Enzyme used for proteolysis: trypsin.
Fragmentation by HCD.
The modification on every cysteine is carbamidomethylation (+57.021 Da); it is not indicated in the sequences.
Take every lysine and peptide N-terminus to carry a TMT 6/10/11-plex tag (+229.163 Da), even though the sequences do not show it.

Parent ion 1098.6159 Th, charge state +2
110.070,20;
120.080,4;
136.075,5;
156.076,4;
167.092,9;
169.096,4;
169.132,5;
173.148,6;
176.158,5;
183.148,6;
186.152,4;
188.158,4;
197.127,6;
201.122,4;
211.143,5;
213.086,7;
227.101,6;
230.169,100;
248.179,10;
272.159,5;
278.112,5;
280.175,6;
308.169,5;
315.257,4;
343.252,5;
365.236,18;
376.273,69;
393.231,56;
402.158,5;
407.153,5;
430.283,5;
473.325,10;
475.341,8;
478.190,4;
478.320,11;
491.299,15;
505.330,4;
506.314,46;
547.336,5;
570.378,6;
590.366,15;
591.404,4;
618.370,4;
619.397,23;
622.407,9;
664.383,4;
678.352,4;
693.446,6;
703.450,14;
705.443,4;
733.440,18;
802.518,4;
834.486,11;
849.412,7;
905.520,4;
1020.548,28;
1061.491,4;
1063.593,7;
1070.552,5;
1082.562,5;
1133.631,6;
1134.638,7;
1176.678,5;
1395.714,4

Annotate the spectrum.
| m/z | ion |
|---|---|
| 376.273 | y1 +K |
| 491.299 | y2 +D |
| 590.366 | y3 +V |
| 703.450 | y4 +I |
| 802.518 | y5 +V |
| 1063.593 | y7 +CT |
| 1176.678 | y8 +I |
| 393.231 | b1 +Y |
| 506.314 | b2 +I |
| 619.397 | b3 +I |
| 733.440 | b4 +N |
| 834.486 | b5 +T |
| 905.520 | b6 +A |
| 1020.548 | b7 +D |
| 1133.631 | b8 +I |
| 365.236 | a1 |
| 478.320 | a2 |
| 591.404 | a3 |
| 705.443 | a4 |
| 201.122 | int. TV |
| 402.158 | int. NTAD |
| 136.075 | Y immonium |
| 230.169 | tag ion |
| 1134.638 | b8 M+1 |

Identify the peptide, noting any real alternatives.
YIINTADICTVIVDK - 99%

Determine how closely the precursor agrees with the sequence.
The computed m/z is 1098.6211; the error is therefore -4.8 ppm.

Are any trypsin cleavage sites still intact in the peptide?
There are none.

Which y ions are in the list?
y1, y2, y3, y4, y5, y7 and y8.